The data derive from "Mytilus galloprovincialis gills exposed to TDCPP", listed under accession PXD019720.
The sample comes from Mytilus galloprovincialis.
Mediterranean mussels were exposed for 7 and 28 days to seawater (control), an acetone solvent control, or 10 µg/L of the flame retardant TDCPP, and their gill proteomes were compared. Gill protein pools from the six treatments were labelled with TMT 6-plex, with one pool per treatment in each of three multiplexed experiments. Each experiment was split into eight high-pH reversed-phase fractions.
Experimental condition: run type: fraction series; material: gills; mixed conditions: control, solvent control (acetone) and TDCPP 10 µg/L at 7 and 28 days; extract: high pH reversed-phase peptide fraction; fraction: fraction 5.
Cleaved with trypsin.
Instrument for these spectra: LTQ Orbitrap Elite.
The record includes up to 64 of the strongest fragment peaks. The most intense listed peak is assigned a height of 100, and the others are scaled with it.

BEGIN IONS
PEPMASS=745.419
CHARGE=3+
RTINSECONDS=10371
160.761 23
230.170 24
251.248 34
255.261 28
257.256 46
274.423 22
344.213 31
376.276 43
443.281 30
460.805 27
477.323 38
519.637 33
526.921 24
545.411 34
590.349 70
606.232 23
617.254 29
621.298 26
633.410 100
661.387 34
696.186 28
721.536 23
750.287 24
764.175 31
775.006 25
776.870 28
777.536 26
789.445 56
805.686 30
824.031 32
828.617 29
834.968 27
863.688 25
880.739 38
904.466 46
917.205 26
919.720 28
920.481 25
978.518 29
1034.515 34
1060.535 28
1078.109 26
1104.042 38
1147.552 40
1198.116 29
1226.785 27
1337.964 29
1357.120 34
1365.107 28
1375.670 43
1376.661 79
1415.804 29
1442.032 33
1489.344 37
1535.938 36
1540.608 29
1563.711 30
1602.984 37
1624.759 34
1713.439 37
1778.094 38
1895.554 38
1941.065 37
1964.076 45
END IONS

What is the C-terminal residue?
Lysine, i.e. K.

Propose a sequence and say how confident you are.
[TMT6plex]-NVFAQDENIDIIGVTK[TMT6plex] (0.99)

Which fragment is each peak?
230.17 intact tag; 344.21 b1; 376.28 y1; 443.28 b2; 477.32 y2; 590.35 b3; 633.41 y4; 661.39 b4; 789.45 b5; 904.47 b6; 1147.55 b8; 1375.67 b10

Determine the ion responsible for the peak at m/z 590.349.
The m/z 590.349 peak is b3, meaning the first 3 residues (NVF), charge 1+.

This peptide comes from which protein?
Large subunit ribosomal protein L3e (MGAL_10B086701, A0A8B6D622), residues 211 to 226.